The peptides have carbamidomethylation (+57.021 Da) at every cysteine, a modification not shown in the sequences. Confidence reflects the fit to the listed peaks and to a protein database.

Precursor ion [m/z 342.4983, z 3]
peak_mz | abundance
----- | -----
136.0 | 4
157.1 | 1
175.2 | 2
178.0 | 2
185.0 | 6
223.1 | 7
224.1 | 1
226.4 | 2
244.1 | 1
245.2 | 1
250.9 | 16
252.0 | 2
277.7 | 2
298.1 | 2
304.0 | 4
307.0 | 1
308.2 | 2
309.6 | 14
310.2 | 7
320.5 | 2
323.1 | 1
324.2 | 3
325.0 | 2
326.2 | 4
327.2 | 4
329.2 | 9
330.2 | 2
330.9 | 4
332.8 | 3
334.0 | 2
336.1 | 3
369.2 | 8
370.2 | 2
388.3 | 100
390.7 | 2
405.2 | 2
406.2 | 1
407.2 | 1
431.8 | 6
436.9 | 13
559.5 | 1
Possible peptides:
1. YSPKT[+79.9663]PPR [95%]
Chemical formula: C43H69N12O15P
Calculated monoisotopic mass: 1024.4743 Da
Mass error: -1.2 ppm
Backbone bonds with an ion: 3 of 7
Protein: E3 SUMO-protein ligase RanBP2 (Ranbp2, Q9ERU9)
Location: 795-802
Precursor neutral mass: 1024.473 Da
Peak identities: 223.1 a_2+, 250.9 b_2+, 329.2 b_5++, 369.2 y_3+, 370.2 y_3+ 13C, 388.3 y_6++, 431.8 y_7++

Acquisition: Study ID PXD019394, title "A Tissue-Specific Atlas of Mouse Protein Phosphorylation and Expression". Sample source (organism): Mus musculus. The sample: run type: fraction series; material: testis; extract: phosphopeptides, SCX-IMAC enrichment; fraction: 10. Enzyme used for proteolysis: trypsin. MS2 spectra: CID, acquired on LTQ Orbitrap. Low-resolution MS/MS; allow 0.5 m/z on fragment masses.